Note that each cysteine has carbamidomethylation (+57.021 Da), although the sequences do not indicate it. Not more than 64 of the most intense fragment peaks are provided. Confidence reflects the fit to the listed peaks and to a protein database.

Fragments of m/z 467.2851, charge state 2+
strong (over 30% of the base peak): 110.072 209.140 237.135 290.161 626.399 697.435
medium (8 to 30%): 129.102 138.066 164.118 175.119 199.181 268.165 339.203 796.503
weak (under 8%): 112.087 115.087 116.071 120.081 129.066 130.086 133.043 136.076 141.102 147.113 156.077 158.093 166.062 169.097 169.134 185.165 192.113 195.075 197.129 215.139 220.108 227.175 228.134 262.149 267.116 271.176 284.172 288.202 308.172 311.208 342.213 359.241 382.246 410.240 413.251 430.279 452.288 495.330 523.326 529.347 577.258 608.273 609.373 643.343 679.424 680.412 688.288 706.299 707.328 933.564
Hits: {"HVAPVAALR": "very high"}
Mods: none
Molecular formula: C42H72N14O10
Mass error: +0.1 ppm
Explained intensity: 79%
Protein: Bromodomain-containing protein 7 isoform X1 (LOC118277786, A0A9R0DX80)
Neutral mass: 932.556 Da
Residues the ladder does not order: none
Peak annotations:
110.07	imm. H
112.09	imm. R-NH3
141.10	int. AP-CO
158.09	y(1)-NH3+
169.10	int. AP
169.13	int. PV-CO
175.12	y(1)+
197.13	int. PV
209.14	a(2)+
237.14	b(2)+
268.17	int. VAP
271.18	y(2)-NH3+
288.20	y(2)+
290.16	b(3)-H2O+
308.17	b(3)+
339.20	int. APVA
342.21	y(3)-NH3+
359.24	y(3)+
413.25	y(4)-NH3+
430.28	y(4)+
452.29	int. PVAAL
529.35	y(5)+
609.37	y(6)-NH3+
626.40	y(6)+
680.41	y(7)-NH3+
697.44	y(7)+
796.50	y(8)+
933.56	prec+

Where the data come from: Species listed for the study: Spodoptera frugiperda and Trichoplusia ni. Recorded for this sample: strain: Sf21; material: cells; extract: tryptic peptides, high pH reversed-phase prefractionated; method: MaxQuant Andromeda peak list, HCD FTMS. The digesting enzyme was trypsin. Fragment m/z values are singly charged equivalents where a charge could be assigned, and as recorded otherwise.